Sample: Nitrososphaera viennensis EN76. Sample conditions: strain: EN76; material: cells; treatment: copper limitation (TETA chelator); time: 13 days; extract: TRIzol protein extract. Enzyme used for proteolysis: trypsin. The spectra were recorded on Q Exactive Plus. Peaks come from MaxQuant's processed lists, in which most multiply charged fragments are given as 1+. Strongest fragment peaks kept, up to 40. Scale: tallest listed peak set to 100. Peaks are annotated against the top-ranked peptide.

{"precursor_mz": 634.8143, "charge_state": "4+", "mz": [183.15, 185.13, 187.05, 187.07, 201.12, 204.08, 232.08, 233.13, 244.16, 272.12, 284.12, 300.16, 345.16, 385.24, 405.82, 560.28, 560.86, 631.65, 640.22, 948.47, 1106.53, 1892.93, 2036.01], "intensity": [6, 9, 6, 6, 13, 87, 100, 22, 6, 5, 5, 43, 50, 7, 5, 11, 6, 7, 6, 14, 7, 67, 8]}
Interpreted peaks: 1106.53 y9, 1892.93 y18, 631.65 y18³⁺, 232.08 b2 +C(+57.02)A, 345.16 b3 +I, 204.08 a2, 185.13 int(AI), 187.07 int(AD), 300.16 int(IAD), 560.28 int(PYGGGK)
Best candidate: C(+57.02)AIADIPYGGGKGGIIC(+57.02)NPKEMSK
How sure: toss-up
Observed mass: 2535.228 Da